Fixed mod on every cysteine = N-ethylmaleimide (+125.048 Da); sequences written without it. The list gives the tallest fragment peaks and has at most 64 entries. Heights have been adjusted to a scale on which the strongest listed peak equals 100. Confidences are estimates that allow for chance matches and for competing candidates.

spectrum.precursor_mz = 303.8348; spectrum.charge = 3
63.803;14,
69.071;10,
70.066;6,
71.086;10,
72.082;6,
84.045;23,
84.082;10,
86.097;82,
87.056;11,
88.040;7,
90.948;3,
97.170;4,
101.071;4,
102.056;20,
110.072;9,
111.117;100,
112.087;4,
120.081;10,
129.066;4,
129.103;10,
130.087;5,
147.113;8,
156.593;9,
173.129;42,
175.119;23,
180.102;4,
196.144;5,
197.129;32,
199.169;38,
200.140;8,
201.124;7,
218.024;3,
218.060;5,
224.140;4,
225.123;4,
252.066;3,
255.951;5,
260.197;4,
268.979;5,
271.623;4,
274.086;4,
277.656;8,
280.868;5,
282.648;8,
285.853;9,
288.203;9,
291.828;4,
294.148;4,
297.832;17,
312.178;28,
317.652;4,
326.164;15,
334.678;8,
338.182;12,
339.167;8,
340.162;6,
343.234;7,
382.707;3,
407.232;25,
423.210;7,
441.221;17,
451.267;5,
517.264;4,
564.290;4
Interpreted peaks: 175.119 is y1 +R, 312.178 is y2 +H, 156.593 is y2++, 441.221 is y3 +E, 277.656 is y4++ +L, 334.678 is y5++ +N, 423.210 is y3-H2O, 326.164 is y5-NH3++, 382.707 is y6-NH3++, 224.140 is b2-H2O, 225.123 is b2-NH3, 338.182 is b3-H2O, 339.167 is b3-NH3, 451.267 is b4-H2O, 101.071 is a1, 297.832 is precursor-H2O+++, 84.045 is Imm-E-H2O, 86.097 is Imm-L/I, 87.056 is Imm-N, 102.056 is Imm-E, 110.072 is Imm-H, 112.087 is Imm-R-NH3
Sequences that fit:
  QLNLEHR | 99%
Modified residues: none | Molecular formula: C38H64N14O12 | Theoretical neutral mass: 908.4828 Da | Cleavages seen: 5 of 6

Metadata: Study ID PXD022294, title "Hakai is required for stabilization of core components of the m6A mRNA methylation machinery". Sample organism: Drosophila melanogaster. The sample: strain: S2R+; material: cells; genotype: control knockdown (lacZ dsRNA). Proteolysis was carried out with trypsin. Fragment spectra were generated by HCD and measured on Q Exactive Plus.